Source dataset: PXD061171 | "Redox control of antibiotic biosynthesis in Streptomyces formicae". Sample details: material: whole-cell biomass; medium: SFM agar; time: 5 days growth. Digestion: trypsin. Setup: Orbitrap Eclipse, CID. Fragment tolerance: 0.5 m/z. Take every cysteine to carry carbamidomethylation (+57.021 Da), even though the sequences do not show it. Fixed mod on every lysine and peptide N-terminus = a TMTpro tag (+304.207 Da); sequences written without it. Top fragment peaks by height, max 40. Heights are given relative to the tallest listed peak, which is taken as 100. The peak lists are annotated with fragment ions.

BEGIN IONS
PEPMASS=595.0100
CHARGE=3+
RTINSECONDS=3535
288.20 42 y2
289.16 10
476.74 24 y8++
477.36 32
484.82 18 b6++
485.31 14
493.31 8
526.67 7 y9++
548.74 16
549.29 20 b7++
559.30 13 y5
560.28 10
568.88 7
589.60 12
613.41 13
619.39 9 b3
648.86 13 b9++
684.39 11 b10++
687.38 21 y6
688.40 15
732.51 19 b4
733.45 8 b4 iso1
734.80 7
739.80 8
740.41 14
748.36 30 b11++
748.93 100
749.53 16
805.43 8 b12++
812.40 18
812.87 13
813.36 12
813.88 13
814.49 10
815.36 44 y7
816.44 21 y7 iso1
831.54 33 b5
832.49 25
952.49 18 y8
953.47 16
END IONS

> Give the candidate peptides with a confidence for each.
VQSIVHQQAAELR 99%

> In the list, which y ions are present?
y2, y5, y6, y7, y8 and y9.

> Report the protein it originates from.
histidine kinase (KY5_1430c, A0A291Q4I7), residues 169 to 181.

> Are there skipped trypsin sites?
The peptide contains none.